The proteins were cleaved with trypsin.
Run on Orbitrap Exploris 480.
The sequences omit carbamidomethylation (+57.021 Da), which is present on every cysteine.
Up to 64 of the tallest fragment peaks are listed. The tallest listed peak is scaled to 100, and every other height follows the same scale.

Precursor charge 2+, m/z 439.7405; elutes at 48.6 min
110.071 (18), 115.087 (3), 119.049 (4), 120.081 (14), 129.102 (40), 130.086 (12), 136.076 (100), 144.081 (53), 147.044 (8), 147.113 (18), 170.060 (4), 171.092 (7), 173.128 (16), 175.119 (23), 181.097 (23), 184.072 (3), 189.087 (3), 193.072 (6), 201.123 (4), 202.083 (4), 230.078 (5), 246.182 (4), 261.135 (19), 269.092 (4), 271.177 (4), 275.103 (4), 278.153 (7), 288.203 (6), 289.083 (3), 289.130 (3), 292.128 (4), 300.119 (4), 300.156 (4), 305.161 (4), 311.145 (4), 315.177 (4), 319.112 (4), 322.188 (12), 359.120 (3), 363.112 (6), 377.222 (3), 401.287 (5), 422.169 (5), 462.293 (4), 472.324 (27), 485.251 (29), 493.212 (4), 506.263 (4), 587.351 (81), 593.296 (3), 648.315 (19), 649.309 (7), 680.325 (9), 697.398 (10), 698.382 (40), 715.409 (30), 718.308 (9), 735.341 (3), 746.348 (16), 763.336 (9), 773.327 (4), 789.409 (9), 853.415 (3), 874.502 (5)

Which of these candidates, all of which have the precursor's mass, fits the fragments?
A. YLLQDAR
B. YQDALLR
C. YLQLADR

Option: B; peptide: YQDALLR.

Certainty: 99%
Labelled peaks: [(175.119, "y1+"), (288.203, "y2+"), (401.287, "y3+"), (472.324, "y4+"), (587.351, "y5+"), (715.409, "y6+"), (292.128, "b2+"), (271.177, "y2-NH3+"), (697.398, "y6-H2O+"), (698.382, "y6-NH3+"), (275.103, "b2-NH3+"), (300.156, "internal DAL"), (136.076, "immonium Y")]